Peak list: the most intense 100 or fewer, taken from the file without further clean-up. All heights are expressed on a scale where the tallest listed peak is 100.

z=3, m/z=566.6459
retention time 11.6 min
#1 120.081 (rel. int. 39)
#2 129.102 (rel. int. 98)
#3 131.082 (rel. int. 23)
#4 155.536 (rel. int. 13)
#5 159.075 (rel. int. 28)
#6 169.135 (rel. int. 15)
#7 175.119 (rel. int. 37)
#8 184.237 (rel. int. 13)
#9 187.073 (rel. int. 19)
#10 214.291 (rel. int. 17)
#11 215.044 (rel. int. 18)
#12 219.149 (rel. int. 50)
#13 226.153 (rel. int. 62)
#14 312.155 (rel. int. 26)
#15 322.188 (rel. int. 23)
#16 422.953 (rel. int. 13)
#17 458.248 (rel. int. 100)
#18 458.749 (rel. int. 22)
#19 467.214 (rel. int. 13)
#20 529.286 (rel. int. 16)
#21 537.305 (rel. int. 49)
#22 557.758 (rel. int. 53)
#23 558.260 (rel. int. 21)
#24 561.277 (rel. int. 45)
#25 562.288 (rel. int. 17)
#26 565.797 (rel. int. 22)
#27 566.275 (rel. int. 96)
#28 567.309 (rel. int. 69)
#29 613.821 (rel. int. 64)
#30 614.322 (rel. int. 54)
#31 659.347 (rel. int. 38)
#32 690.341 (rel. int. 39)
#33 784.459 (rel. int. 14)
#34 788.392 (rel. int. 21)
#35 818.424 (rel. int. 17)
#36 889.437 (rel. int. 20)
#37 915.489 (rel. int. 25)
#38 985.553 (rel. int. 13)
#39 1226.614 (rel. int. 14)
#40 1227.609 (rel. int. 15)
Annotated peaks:
175.119	y1 +R
690.341	y5
915.489	y7 +PK
458.248	y7^2
613.821	y10^2 +PVD
219.149	a2
312.155	internal-PVD
537.305	internal-PKPVD
120.081	immonium F
458.749	y7^2 isotope
614.322	y10^2 isotope
Candidate: FVPKPVDPKEEKER
Est. probability: 90%
Elemental formula: C77H124N20O23 | Theoretical neutral mass: 1696.9148 Da | Matched intensity: 37% | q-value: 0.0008 | Organism: Aspergillus brasiliensis | Precursor neutral mass: 1696.916 Da | Stretches of unproven order: F1-K4, P5-D7, P8-K9, E10-E13

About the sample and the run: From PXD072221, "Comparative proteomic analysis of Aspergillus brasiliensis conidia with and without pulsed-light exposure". The sample was sourced from Aspergillus brasiliensis CBS 101740. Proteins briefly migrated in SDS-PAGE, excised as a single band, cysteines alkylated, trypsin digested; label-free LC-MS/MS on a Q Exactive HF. Conditions of this sample: strain: CBS 101740; material: conidia; treatment: untreated control; dose: 0 J/cm2. Digestion of the proteins employed trypsin. Instrument | Q Exactive HF.